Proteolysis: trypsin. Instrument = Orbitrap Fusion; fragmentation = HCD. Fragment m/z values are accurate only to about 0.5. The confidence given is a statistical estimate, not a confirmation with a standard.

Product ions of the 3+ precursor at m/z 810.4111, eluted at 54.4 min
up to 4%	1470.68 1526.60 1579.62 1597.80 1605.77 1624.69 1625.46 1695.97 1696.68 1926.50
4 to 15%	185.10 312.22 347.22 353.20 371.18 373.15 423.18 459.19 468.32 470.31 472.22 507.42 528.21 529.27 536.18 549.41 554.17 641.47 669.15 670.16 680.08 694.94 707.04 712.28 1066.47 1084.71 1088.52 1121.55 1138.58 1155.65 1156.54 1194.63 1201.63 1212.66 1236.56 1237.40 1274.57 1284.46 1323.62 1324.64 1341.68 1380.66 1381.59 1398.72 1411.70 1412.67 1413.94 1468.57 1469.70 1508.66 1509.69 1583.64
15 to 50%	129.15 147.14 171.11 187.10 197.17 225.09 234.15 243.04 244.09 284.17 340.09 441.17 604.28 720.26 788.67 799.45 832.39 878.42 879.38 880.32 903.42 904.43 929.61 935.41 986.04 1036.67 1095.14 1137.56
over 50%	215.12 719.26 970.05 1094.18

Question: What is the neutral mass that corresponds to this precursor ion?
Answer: 2428.211 Da [(m/z − 1.00728) × 3].

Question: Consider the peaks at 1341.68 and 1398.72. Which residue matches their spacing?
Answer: The residue mass of glycine (G) is 57.02, which matches the gap of 57.04.

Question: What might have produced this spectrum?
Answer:
1) EIDTLNERLAGEGQAIDGAELSK (99%)

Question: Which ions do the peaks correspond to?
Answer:
ion	m/z
y1	147.14
y2	234.15
y3	347.22
y6	604.28
y7	719.26
y8	832.39
y9	903.42
y11	1088.52
y13	1274.57
y18^2	929.61
y19^2	986.04
y20^2	1036.67
y21^2	1094.18
b2	243.04
b4	459.19
b10	1155.65
b11	1212.66
b12	1341.68
b13	1398.72
b14	1526.60
y1-H2O	129.15
b2-H2O	225.09
b3-H2O	340.09
b4-H2O	441.17
b5-H2O	554.17
b9-H2O	1066.47
b10-H2O	1137.56
b11-H2O	1194.63
b12-H2O	1323.62
b13-H2O	1380.66
b14-H2O	1508.66
a2	215.12
y7 isotope	720.26
y9 isotope	904.43

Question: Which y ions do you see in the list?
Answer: y1, y2, y3, y6, y7, y8, y9, y11, y13, y18, y19, y20 and y21.

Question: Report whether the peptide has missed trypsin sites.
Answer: 1, C-terminal to R8.